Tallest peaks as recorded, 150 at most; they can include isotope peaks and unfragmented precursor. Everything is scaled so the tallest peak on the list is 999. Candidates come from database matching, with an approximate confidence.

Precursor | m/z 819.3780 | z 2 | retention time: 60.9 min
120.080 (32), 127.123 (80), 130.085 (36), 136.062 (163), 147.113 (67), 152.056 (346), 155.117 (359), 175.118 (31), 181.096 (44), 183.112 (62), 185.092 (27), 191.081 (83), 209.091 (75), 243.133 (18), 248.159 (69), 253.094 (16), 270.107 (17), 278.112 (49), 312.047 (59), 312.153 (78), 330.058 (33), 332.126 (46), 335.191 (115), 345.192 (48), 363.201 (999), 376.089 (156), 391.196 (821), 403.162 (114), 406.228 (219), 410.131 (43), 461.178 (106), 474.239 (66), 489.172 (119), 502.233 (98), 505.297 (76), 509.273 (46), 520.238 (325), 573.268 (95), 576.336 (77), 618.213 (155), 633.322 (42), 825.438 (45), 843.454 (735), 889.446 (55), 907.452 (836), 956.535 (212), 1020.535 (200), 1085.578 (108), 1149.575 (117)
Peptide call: [Gln->pyro-Glu]-QPS[Phospho]IELPSM[Oxidation]AVASTK - 0.99
Error: -0.3 ppm; Explained intensity: 68%; Backbone bonds with an ion: 11 of 14; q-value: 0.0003; Protein's organism: Mus musculus; Neutral mass: 1636.741 Da
Labelled peaks:
ion	m/z
y1-NH3+	130.085
y1+	147.113
a2+	181.096
int PS	185.092
b2-H2O+	191.081
b2+	209.091
int IE	243.133
y2+	248.159
b3-H3PO4+	278.112
int PSM[Oxidation]	332.126
y3+	335.191
b3+	376.089
b4-H3PO4+	391.196
int PSM[Oxidation]A	403.162
y4+	406.228
int S[Phospho]IE	410.131
a4+	461.178
b4+	489.172
int PSM[Oxidation]AV	502.233
y5+	505.297
b5-H3PO4+	520.238
int PSM[Oxidation]AVA	573.268
y6+	576.336
b5+	618.213
b6-H3PO4+	633.322
y9-CH4SO+	843.454
y9-H2O+	889.446
y9+	907.452
y10-CH4SO+	956.535
y10+	1020.535
y11-CH4SO+	1085.578
y11+	1149.575

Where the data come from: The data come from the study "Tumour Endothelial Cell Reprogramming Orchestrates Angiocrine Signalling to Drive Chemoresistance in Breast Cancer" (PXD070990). The material is from Mus musculus. Sample details: strain: MMTV-PyMT tumour-derived cancer cells; material: cultured tumour epithelial cells; time: 2 days; extract: phosphopeptides (TiO2 enrichment). The proteins had been digested by trypsin. Measurements were performed with Q Exactive as the instrument.